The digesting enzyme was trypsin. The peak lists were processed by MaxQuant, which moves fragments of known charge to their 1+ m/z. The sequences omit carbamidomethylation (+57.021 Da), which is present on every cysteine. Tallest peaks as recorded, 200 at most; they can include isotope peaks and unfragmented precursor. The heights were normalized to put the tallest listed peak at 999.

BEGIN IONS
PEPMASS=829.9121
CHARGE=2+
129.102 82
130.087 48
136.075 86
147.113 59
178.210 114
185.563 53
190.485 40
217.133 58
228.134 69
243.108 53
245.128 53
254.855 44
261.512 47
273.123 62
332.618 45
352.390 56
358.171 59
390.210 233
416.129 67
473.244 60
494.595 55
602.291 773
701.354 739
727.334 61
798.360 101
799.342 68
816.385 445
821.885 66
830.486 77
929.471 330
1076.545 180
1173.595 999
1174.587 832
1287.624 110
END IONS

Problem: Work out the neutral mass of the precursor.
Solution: Neutral mass: 1657.810 Da; formula: (m/z − 1.00728) × 2.

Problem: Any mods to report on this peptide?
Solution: None to report.

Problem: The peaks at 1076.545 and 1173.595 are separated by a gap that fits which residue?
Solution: Observed difference: 97.050. Matching residue: proline (P). Residue mass: 97.053.

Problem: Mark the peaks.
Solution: 390.21 y3+; 602.29 y5+; 701.35 y6+; 816.39 y7+; 929.47 y8+; 1076.55 y9+; 1173.60 y10+; 1287.62 y11+; 228.13 b3+; 245.13 y2-NH3+; 358.17 VGSN internal

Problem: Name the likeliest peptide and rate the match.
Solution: GAVGSNPFLDVPDQSR
How sure: 99%